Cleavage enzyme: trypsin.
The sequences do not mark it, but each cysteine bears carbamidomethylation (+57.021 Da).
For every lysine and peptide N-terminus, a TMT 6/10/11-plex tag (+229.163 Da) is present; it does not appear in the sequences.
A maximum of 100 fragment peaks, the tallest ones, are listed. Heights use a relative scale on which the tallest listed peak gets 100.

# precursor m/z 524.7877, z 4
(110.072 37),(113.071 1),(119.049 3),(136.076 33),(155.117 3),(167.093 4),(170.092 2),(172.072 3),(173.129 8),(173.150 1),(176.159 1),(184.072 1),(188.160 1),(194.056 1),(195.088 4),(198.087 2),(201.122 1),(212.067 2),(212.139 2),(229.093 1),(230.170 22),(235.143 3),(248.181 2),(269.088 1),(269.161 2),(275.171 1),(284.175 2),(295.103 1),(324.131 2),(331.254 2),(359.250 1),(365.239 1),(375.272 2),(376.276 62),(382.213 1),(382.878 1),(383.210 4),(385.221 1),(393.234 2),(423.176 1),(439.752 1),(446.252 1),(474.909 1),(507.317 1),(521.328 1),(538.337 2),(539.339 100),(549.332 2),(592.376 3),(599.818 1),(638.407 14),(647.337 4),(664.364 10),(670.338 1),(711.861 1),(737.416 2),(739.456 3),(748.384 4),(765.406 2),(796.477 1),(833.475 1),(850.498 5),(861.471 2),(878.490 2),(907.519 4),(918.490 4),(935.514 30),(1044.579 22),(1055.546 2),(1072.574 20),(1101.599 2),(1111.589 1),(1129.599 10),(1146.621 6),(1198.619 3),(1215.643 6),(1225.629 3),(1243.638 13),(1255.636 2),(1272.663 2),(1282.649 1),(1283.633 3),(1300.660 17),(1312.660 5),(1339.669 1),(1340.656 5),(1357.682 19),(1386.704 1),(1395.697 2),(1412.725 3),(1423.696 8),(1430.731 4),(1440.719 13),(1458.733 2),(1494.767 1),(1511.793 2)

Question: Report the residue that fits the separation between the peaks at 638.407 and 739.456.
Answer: The gap amounts to 101.049; the matching residue is threonine (T) at residue mass 101.048.

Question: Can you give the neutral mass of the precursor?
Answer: From (m/z − 1.00728) × 4 we get 2095.122 Da.

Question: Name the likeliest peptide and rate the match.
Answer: YRDTLGHGNGGTVYK (near certain, 99%)

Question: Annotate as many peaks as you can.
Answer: 376.276 (y1+), 539.339 (y2+), 638.407 (y3+), 739.456 (y4+), 796.477 (y5+), 393.234 (b1+), 549.332 (b2+), 275.171 (b2++), 664.364 (b3+), 765.406 (b4+), 383.210 (b4++), 878.490 (b5+), 439.752 (b5++), 935.514 (b6+), 1072.574 (b7+), 1129.599 (b8+), 1243.638 (b9+), 1300.660 (b10+), 1357.682 (b11+), 1458.733 (b12+), 359.250 (y1-NH3+), 521.328 (y2-H2O+), 647.337 (b3-NH3+), 748.384 (b4-NH3+), 861.471 (b5-NH3+), 918.490 (b6-NH3+), 1055.546 (b7-NH3+), 1111.589 (b8-H2O+), 1225.629 (b9-H2O+), 1282.649 (b10-H2O+), 1283.633 (b10-NH3+), 1339.669 (b11-H2O+), 1340.656 (b11-NH3+), 670.338 (b11-H2O++), 1440.719 (b12-H2O+), 365.239 (a1+), 737.416 (a4+), 850.498 (a5+), 907.519 (a6+), 1044.579 (a7+), 1101.599 (a8+), 1215.643 (a9+), 1272.663 (a10+), 1430.731 (a12+), 167.093 (GH-CO internal), 172.072 (GN internal), 173.129 (TV-CO internal), 195.088 (GH internal), 201.122 (TV internal), 229.093 (GNG internal), 110.072 (immonium H), 136.076 (immonium Y), 230.170 (whole tag)